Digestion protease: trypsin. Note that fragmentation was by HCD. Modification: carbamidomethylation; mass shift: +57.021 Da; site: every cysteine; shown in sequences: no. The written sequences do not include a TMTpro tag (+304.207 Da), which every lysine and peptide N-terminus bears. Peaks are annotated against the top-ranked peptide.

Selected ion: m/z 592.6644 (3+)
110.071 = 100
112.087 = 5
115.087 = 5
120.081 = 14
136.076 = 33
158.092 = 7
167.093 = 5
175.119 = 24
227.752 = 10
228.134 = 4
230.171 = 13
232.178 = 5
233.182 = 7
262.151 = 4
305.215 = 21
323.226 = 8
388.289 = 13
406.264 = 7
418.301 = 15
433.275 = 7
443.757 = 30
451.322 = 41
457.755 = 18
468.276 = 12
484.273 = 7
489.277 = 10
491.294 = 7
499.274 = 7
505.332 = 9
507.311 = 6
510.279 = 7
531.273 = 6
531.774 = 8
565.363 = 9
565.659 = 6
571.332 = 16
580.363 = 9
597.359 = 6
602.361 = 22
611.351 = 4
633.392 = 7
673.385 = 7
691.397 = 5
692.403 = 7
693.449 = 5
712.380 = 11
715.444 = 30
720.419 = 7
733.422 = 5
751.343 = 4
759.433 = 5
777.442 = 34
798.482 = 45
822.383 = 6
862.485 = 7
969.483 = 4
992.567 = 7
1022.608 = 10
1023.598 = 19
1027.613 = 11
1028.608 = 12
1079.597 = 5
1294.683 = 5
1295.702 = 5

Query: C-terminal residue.
R (arginine).

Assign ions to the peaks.
Imm-H = 110.071 | y7-CH4SO = 798.482 | b5 = 777.442 | y6 = 715.444 | y1 = 175.119 | y5 = 602.361 | cleaved tag = 305.215 | b6++ = 457.755 | p-CH4SO+++ = 571.332 | b1 = 418.301 | y4 = 489.277 | b2 = 505.332 | b3 = 633.392 | y1-NH3 = 158.092 | b4 = 720.419 | y7 = 862.485 | y9-CH4SO = 992.567 | b7++ = 531.273 | y10-CH4SO = 1079.597 | b5-H2O = 759.433 | Imm-R-NH3 = 112.087 | y12-CH4SO = 1294.683 | y2 = 262.151

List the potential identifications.
- LSQSGHM[Oxidation]LLNLSR [99%]

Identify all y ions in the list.
y1, y2, y4, y5, y6 and y7.

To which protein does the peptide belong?
RANBP2-like and GRIP domain-containing protein 1 (RGPD1, P0DJD0), residues 343 to 355; it is shared, with other genes numbering 4.

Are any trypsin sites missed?
Zero.